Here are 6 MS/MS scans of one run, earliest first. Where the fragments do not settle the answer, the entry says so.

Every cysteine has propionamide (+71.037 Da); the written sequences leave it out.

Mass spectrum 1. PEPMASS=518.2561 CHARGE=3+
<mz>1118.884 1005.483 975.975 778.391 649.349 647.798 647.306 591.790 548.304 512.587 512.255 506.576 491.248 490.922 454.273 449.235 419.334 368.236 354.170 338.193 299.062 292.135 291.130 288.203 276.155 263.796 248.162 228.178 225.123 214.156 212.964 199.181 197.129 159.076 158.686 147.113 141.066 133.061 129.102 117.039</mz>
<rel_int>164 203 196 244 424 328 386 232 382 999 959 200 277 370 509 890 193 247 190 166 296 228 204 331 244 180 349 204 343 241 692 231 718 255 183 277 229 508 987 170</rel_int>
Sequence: QLEM(ox)EKETVSNTK
Posterior probability: 99%
Fragment assignments: prec-NH3(3+) 512.587, y1-H2O 129.102, prec-H2O(3+) 512.255, y4 449.235, y6 649.349, y11-H2O(2+) 647.306, y5 548.304, y2 248.162, y4(2+) 225.123, y11-NH3(2+) 647.798, y1 147.113, y7 778.391, a2 214.156, y10(2+) 591.790, b3-NH3 354.170

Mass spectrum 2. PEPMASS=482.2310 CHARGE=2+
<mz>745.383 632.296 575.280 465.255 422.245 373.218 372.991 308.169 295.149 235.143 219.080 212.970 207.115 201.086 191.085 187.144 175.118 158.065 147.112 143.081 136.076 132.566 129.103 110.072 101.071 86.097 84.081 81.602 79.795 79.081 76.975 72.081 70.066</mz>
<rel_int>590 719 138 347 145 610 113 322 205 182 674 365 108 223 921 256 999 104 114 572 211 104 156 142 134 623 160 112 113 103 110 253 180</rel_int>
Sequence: SMLGSDPTR
Posterior probability: 99%
Fragment assignments: y1 175.118, a2 191.085, y6 632.296, b2 219.080, L/I immonium 86.097, y3 373.218, y7 745.383, P immonium 70.066, y5 575.280

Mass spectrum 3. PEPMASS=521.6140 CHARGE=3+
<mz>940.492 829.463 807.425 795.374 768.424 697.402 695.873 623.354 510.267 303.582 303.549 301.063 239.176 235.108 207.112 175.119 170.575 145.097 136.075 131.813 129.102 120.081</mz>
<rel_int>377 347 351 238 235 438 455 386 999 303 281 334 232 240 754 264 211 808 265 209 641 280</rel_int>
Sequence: TASRPIAAGDISTFR
Posterior probability: 90%
Fragment assignments: y4 510.267, a2 145.097, y13(2+) 695.873, b7 697.402, y5 623.354, b10 940.492, F immonium 120.081, y1 175.119, b8 768.424

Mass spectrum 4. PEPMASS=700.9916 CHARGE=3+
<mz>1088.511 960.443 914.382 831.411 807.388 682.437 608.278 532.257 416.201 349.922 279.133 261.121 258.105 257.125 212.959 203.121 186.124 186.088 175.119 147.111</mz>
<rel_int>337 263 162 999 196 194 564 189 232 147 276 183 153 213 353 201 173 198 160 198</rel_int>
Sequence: NAASGGGGVGDAVQEPTTGNWR
Posterior probability: 90%
Fragment assignments: y7 831.411, y9 1088.511, y8 960.443, y7(2+) 416.201, b3 257.125, b2 186.088, y4 532.257, b12 914.382, y1 175.119

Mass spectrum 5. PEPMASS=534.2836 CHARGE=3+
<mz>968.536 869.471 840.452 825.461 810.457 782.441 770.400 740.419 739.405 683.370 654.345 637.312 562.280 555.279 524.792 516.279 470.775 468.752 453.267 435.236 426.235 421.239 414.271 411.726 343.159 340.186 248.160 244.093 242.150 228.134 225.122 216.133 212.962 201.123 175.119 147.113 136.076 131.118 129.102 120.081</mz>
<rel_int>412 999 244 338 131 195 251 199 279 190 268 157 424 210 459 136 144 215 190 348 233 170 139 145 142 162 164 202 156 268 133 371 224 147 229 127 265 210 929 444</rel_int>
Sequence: IPELLSADSINAETK
Posterior probability: 90%
Fragment assignments: y1-H2O 129.102, y5 562.280, b4 453.267, y2 248.160, b3 340.186, y1 147.113

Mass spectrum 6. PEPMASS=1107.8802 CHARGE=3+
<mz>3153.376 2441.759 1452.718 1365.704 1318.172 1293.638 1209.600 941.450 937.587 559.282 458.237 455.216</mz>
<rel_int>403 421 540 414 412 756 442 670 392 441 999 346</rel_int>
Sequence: HPEDVLSYPQIFAAGMLSGVFTTGIMTPGER
Posterior probability: 60%
Also possible: something else 40%
Fragment assignments: y4 458.237, b8 941.450, y14 1452.718, y11 1209.600, y5 559.282, y13 1365.704

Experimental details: The biological source of the sample is Bos taurus. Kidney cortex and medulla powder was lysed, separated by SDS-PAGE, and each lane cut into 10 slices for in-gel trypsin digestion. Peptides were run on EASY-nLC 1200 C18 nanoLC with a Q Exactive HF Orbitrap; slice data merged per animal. Digestion of the proteins employed trypsin. Spectrometer: Q Exactive HF.